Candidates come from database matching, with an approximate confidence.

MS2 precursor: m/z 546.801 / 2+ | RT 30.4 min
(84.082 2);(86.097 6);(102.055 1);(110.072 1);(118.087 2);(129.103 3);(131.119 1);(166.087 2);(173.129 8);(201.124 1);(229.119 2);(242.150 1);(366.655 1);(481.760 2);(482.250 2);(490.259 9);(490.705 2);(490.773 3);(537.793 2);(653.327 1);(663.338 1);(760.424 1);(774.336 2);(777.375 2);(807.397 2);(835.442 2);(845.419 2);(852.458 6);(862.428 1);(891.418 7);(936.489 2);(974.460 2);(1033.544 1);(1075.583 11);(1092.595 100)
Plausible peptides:
1) RTFAQRNSL: strong, 90%
Molecular formula: C46H77N17O14
Intensity explained: 59%
Backbone bonds with an ion: 3 of 8
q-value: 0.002
Precursor neutral mass: 1091.587 Da
What each peak is:
* 86.097 = imm L/I
* 201.124 = y_2-18
* 537.793 = prec-18^2
* 760.424 = b_6
* 835.442 = y_7
* 936.489 = y_8
* 1092.595 = prec

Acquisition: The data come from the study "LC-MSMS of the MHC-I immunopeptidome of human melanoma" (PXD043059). The sample was prepared from Homo sapiens. Sample details: extract: MHC class I immunoprecipitated peptides. The spectra come from peptides that were not subjected to protease digestion. Measured on orbitrap.